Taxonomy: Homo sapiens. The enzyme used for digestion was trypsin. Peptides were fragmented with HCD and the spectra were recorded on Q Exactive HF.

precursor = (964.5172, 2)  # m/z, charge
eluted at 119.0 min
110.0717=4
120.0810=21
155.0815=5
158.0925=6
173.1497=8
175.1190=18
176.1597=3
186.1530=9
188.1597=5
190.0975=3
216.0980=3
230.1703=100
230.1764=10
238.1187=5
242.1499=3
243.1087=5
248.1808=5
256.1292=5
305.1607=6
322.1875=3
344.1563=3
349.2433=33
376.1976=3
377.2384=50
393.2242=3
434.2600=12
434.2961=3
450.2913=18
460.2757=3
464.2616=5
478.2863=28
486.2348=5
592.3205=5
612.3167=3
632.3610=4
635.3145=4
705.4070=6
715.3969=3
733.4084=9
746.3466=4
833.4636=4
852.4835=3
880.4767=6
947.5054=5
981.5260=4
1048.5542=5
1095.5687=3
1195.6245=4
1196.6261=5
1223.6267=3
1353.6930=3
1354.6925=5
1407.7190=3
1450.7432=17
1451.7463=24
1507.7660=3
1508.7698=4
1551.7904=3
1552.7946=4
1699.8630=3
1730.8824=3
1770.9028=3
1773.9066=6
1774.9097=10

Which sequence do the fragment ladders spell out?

Precursor at m/z 964.5172 and 2+, hence neutral mass 1927.020 Da.

y series (read from the C-terminus; start 19.018, water plus a proton):
y1 175.1190: +156.1012 = R
y2 322.1875: +147.0685 = F
y3 393.2242: +71.0367 = A
y4 464.2616: +71.0374 = A
y5 592.3205: +128.0589 = Q
y6 705.4070: +113.0865 = L/I
y7 833.4636: +128.0566 = Q
y8 947.5054: +114.0418 = N
y9 1048.5542: +101.0488 = T
y10 1195.6245: +147.0703 = F
y12 1353.6930: +158.0685 = a mass that would fit A + S, or G + T
y13 1450.7432: +97.0502 = P
y14 1551.7904: +101.0472 = T
What is left from the last y ion to MH+: 376.24 = F with the terminal +229.16

From the N-terminus, the b series, with one proton (1.007) as its origin:
b1 377.2384: +376.2311 = F with the terminal +229.16
b2 478.2863: +101.0479 = T
b4 632.3610: +154.0747 = a mass that would fit G + P
b5 733.4084: +101.0474 = T
b6 880.4767: +147.0683 = F
b7 981.5260: +101.0493 = T
b8 1095.5687: +114.0427 = N
b9 1223.6267: +128.0580 = Q

From b 632.3610, y 1353.6930 and the neutral mass: 57.02 = G

The spectrum is assigned to [TMT6plex]-FTPGTFTNQIQAAFR, calculated mass 1927.015 Da. Caveat: nothing in these steps tells L from I.

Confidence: 99%
Peak assignments: 230.1703: cleaved tag, 377.2384: b1, 349.2433: a1, 478.2863: b2, 1451.7463: y13 iso1, 120.0810: immonium F, 175.1190: y1, 450.2913: a2, 1450.7432: y13, 733.4084: b5, 305.1607: y2-NH3, 158.0925: y1-NH3, 705.4070: y6, 880.4767: b6, 464.2616: y4, 947.5054: y8, 1196.6261: y10 iso1, 1048.5542: y9, 243.1087: int(NQ), 592.3205: y5, 155.0815: int(PG), 256.1292: int(TPG), 238.1187: int(TPG-H2O), 1354.6925: y12 iso1, 981.5260: b7, 632.3610: b4, 1552.7946: y14 iso1, 1195.6245: y10, 833.4636: y7, 460.2757: b2-H2O, 322.1875: y2, 1223.6267: b9, 715.3969: b5-H2O, 242.1499: int(QI), 393.2242: y3, 344.1563: int(TNQ), 1095.5687: b8, 1353.6930: y12, 216.0980: int(TN), 376.1976: y3-NH3, 1551.7904: y14, 852.4835: a6